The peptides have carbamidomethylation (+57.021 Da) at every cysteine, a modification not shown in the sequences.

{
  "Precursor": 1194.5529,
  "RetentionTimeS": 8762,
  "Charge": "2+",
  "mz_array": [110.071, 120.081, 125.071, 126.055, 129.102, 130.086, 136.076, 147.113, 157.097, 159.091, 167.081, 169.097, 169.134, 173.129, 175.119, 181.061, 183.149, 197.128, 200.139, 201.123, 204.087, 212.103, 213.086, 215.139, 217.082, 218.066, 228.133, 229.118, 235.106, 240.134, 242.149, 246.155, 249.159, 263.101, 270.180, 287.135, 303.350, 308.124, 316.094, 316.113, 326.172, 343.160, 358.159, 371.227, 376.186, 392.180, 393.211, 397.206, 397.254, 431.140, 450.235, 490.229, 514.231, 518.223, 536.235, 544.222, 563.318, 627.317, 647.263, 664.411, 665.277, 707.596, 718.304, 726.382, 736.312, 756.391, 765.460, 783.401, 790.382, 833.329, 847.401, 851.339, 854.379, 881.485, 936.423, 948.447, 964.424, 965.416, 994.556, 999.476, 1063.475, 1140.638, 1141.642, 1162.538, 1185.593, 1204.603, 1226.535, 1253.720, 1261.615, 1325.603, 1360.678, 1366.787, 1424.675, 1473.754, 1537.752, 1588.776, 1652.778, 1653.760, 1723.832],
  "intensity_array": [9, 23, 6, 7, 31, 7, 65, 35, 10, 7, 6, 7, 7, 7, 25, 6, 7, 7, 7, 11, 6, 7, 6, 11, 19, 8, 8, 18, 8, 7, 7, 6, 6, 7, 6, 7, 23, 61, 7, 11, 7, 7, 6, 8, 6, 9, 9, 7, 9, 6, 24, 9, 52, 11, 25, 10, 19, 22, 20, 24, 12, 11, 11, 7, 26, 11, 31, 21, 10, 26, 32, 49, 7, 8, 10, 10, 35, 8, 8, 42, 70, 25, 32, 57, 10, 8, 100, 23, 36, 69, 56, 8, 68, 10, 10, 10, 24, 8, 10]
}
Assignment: SGYLDEADIVVYSEGYLGM(+15.99)YK 99%
PTMs: oxidation on M19
Error: +1.4 ppm
Intensity explained: 61%
Bond coverage: 12 of 20
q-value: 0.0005
Annotation: 129.10 y1-18 | 130.09 y1-17 | 136.08 imm(Y) | 147.11 y1 | 201.12 internal LD-28 | 217.08 internal SE | 229.12 internal LD | 308.12 b3 | 316.11 internal DEA | 358.16 internal LDE | 392.18 internal YLD | 393.21 y3-64 | 431.14 internal DEAD | 450.24 y4-64 | 514.23 y4 | 518.22 b5-18 | 536.24 b5 | 563.32 y5-64 | 627.32 y5 | 647.26 b6-18 | 665.28 b6 | 718.30 b7-18 | 726.38 y6-64 | 736.31 b7 | 783.40 y7-64 | 790.38 y6 | 833.33 b8-18 | 847.40 y7 | 851.34 b8 | 936.42 a9 | 964.42 b9 | 999.48 y9-64 | 1162.54 y10-64 | 1226.54 y10 | 1261.62 y11-64 | 1360.68 y12-64 | 1424.68 y12 | 1473.75 y13-64 | 1537.75 y13 | 1588.78 y14-64 | 1652.78 y14 | 1723.83 y15

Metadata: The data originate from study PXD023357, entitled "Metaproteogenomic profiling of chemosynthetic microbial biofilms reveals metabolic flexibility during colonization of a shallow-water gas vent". Conditions of this sample: organism: microbial mat metagenome (Epsilon- and Gammaproteobacteria); material: filamentous microbial biofilm; setting: shallow-water marine gas vent, about 3 m depth; extract: total protein, Laemmli buffer and urea, in-gel trypsin digest; method: label-free nanoLC-MS/MS, C18, Q Exactive HF, data-dependent acquisition. The proteins underwent trypsin digestion.